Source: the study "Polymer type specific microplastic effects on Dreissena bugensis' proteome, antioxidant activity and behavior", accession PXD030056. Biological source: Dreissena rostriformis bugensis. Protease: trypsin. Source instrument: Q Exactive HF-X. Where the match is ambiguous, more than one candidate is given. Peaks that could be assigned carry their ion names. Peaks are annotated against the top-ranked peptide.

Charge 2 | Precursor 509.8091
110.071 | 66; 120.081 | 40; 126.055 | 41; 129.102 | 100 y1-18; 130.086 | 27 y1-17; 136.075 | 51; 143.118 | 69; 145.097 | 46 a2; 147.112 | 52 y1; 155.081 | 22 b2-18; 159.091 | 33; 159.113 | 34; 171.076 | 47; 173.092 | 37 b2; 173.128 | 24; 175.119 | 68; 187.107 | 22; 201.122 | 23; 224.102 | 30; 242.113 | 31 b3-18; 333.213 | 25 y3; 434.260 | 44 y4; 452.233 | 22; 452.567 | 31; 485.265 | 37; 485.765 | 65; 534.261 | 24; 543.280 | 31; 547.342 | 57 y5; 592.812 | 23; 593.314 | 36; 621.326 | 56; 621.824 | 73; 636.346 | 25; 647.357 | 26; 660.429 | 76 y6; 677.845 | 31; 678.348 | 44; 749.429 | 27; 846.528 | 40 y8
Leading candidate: ATSVIITSVK 0.99
Calculated monoisotopic mass: 1017.6070 Da; Explained intensity: 34%; Bond coverage: 6 of 9; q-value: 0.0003; Protein: Poly [ADP-ribose] polymerase (DPMN_010776, A0A9D4N2N4); Residues whose order the peaks leave open: A1-T2, S3-V4, S8-V9